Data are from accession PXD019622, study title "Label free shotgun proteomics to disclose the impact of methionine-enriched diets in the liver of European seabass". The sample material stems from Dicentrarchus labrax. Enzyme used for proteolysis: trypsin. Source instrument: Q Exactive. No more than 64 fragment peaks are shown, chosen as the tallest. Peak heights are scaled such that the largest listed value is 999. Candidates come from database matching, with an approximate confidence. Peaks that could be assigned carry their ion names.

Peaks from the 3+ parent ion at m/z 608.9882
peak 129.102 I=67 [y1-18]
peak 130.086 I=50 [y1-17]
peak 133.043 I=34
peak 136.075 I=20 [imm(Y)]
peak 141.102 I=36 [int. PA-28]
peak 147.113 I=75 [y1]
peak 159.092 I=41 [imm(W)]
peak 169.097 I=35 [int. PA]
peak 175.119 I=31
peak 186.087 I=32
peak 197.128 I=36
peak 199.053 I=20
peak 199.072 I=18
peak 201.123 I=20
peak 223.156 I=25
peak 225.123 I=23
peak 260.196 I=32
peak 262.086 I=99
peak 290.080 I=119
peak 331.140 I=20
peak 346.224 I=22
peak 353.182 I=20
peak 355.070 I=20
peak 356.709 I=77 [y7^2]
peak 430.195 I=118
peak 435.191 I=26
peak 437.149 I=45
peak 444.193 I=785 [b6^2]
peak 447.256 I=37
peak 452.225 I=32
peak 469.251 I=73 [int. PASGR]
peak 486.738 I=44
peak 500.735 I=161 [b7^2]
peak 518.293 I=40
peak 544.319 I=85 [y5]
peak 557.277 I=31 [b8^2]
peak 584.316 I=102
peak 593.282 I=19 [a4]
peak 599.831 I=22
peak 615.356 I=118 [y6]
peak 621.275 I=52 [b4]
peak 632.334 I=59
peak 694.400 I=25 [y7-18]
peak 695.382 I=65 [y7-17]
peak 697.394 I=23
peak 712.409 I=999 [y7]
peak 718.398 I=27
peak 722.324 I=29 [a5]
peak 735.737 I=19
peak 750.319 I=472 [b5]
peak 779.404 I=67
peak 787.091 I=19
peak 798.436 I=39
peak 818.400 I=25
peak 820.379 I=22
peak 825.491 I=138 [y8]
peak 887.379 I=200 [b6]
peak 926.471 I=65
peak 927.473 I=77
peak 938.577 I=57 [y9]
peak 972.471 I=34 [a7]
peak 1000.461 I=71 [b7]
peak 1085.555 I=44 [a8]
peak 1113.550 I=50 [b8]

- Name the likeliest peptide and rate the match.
  RDYWEHLLPASGRPK (prob. 0.99)